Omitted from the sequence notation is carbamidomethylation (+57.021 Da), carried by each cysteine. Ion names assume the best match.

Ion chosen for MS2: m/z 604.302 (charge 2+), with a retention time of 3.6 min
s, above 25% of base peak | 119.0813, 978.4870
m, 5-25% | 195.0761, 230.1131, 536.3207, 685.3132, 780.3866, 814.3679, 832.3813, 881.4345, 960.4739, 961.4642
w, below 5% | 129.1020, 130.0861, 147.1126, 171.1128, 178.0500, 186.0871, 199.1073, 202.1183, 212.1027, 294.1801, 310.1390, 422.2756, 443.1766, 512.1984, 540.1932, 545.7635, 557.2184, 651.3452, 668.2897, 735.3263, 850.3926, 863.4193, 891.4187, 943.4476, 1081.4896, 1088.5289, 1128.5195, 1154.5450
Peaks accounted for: y1 +K at 147.11, y2 +F at 294.18, y3 +K at 422.28, y4 +N at 536.32, y5 +D at 651.35, y6 +E at 780.39, y7 +T at 881.43, y8 +P at 978.49, b2 +TQ at 230.11, y1-H2O at 129.10, y1-NH3 at 130.09, y7-H2O at 863.42, y8-H2O at 960.47, y8-NH3 at 961.46, y9-H2O at 1088.53, b2-H2O at 212.10, b3-NH3 at 310.14, a2 at 202.12, internal-PT-CO at 171.11, internal-PT at 199.11, internal-PTED at 443.18, internal-PTEDN at 557.22, internal-PTEDNK at 685.31
ID: TQPTEDNKFK
Confidence: 0.99
Calculated monoisotopic mass: 1206.5881 Da; Explained intensity: 73%; Bond coverage: 8 of 9; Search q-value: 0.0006; Neutral mass: 1206.589 Da; Order not shown by the fragments: T1-Q2

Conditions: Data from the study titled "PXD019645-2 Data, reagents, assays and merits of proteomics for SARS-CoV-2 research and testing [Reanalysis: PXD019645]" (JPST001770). Protease used: trypsin. The instrument was Orbitrap Fusion Lumos.